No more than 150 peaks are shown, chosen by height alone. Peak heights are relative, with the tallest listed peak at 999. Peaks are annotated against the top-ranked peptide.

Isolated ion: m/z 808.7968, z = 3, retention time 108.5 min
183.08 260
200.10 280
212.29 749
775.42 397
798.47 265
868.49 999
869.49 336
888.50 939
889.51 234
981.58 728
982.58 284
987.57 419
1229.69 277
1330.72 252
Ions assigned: 775.42 -> y7, 888.50 -> y8 +I, 987.57 -> y9 +V, 1229.69 -> y12 +GGQ, 1330.72 -> y13 +T, 868.49 -> b8, 981.58 -> b9 +I, 200.10 -> int(AQ), 869.49 -> b8 isotope, 889.51 -> y8 isotope, 982.58 -> b9 isotope
Hits:
* KAQLQDIAILTGGQVITEEVGLK	good, 90%
Formula: C107H186N28O35
Share of listed intensity explained: 80%
Cleavages seen: 7 of 22

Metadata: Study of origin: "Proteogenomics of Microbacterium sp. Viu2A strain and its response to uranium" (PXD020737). The sample is from Microbacterium sp. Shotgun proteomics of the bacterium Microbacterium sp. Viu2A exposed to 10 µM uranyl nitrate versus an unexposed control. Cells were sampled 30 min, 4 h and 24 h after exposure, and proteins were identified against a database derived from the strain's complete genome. Conditions of this sample: strain: Viu2A. Proteins were digested with trypsin. Source instrument: Q Exactive HF.